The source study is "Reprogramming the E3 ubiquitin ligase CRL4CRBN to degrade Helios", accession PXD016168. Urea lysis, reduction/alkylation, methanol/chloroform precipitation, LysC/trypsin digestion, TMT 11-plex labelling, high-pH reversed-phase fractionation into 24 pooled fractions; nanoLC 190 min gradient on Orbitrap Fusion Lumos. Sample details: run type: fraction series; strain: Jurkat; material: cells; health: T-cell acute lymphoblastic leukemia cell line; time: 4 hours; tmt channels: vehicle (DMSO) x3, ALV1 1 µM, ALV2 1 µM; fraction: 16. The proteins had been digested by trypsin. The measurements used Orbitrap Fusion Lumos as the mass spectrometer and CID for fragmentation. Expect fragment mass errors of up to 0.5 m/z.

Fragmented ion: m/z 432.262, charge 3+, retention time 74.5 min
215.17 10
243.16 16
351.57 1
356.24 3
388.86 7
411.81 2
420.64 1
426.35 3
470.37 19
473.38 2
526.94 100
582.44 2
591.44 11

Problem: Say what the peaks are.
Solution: 473.38 [y2 +PK[TMT6plex]] | 388.86 [y4²⁺ +FR] | 470.37 [y5²⁺ +Y] | 526.94 [y6²⁺ +L] | 591.44 [y7²⁺ +E] | 243.16 [b2 +LE] | 356.24 [b3 +L] | 411.81 [b6²⁺ +YFR] | 215.17 [a2] | 426.35 [prec-H2O³⁺]

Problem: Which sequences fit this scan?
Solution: LELYFRPK[TMT6plex]
P(correct): 99%

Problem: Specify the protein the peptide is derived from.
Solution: General transcription factor 3C polypeptide 5 (GTF3C5, Q9Y5Q8), residues 60 to 67.

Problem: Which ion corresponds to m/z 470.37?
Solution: The signal at m/z 470.37 is annotated y5²⁺: the last 5 residues (YFRPK), charge 2+.